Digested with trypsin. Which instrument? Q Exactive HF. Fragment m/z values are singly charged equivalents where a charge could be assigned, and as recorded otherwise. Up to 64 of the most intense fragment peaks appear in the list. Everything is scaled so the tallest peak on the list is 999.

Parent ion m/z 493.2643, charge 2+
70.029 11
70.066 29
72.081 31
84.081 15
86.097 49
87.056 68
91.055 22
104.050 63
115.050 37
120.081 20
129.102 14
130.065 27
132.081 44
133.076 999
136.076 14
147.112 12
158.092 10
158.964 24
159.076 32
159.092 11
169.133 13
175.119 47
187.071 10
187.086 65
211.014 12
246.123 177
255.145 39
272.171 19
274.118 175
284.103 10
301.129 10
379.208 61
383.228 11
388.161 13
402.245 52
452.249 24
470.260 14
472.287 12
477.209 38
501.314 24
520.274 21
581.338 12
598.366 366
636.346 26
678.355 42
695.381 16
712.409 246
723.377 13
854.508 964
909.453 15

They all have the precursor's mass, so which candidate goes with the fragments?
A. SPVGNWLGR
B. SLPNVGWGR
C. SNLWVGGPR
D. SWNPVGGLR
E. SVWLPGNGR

The peptide is SWNPVGGLR (D).

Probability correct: 99%
Assigned peaks:
70.066: immonium P
72.081: immonium V
86.097: immonium L/I
87.056: immonium N
158.092: y1-NH3
159.092: immonium W
175.119: y1
246.123: a2
274.118: b2
388.161: b3
402.245: y4
501.314: y5
581.338: y6-NH3
598.366: y6
695.381: y7-NH3
712.409: y7